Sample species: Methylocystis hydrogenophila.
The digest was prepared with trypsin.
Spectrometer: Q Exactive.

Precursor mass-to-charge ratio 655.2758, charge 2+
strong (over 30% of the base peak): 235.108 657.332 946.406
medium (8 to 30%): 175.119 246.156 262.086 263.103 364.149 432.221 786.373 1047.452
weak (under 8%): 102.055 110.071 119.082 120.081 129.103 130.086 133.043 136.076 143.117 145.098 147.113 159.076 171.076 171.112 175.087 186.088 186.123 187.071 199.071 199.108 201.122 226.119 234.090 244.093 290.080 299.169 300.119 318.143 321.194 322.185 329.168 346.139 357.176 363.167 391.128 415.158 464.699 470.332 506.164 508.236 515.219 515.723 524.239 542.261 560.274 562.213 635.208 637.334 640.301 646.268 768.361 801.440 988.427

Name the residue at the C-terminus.
Arginine, R.

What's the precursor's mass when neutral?
1308.537 Da, calculated as (m/z − 1.00728) × 2.

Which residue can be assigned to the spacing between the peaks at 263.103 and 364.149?
Observed difference: 101.046. Matching residue: threonine (T). Residue mass: 101.048.

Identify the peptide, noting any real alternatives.
DFTC(cam)EPQGEAR
Certainty: secure

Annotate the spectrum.
* 657.332 = y6
* 235.108 = a2
* 946.406 = y8
* 786.373 = y7
* 263.103 = b2
* 1047.452 = y9
* 262.086 = internal TC(cam)
* 246.156 = y2
* 364.149 = b3
* 432.221 = y4
* 175.119 = y1
* 120.081 = imm F
* 329.168 = y6^2+
* 391.128 = internal TC(cam)E
* 290.080 = internal C(cam)E
* 346.139 = b3-18
* 133.043 = imm C(cam)
* 768.361 = y7-18
* 234.090 = internal TC(cam)-28
* 560.274 = y5
* 102.055 = imm E
* 186.088 = internal QG
* 515.723 = y9-17^2+
* 640.301 = y6-17
* 515.219 = y9-18^2+
* 635.208 = b5-18
* 464.699 = y8-18^2+
* 187.071 = internal GE
* 226.119 = internal PQ
* 159.076 = internal GE-28
* 646.268 = parent-18^2+

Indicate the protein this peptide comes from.
Uncharacterized protein (EHO51_00715, A0A3G8M172, Methylocystis rosea), residues 428 to 438; it is shared, with other genes numbering 1.